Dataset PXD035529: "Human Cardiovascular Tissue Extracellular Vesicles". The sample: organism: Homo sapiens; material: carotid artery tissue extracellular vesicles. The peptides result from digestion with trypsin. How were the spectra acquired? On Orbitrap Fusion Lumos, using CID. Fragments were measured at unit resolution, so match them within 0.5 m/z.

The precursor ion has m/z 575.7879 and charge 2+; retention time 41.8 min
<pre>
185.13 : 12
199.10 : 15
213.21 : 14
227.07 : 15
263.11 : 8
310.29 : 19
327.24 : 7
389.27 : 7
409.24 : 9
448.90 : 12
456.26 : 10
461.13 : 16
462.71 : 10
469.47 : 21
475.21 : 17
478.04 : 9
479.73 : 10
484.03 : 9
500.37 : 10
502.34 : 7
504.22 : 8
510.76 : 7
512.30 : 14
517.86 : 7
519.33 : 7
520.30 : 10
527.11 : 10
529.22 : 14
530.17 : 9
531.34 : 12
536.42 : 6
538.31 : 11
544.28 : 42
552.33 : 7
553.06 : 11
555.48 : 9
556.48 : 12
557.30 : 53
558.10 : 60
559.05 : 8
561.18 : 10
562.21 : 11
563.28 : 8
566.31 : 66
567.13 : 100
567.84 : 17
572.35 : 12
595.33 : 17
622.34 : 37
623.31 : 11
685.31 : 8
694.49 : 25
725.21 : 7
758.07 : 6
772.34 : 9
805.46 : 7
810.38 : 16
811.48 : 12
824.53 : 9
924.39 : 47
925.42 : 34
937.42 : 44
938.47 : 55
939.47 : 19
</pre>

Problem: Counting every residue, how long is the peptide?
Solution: 10 residues.

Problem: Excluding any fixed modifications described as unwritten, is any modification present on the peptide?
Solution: No reportable modification.

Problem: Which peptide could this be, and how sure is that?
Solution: ILNGMFENGR - high, 99%

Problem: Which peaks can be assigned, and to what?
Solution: 475.21 (y4+), 622.34 (y5+), 810.38 (y7+), 924.39 (y8+), 462.71 (y8++), 519.33 (y9++), 227.07 (b2+), 529.22 (b5+), 805.46 (b7+), 512.30 (b5-NH3+), 199.10 (a2+), 567.13 (prec-H2O++), 623.31 (y5+ iso1), 925.42 (y8+ iso1)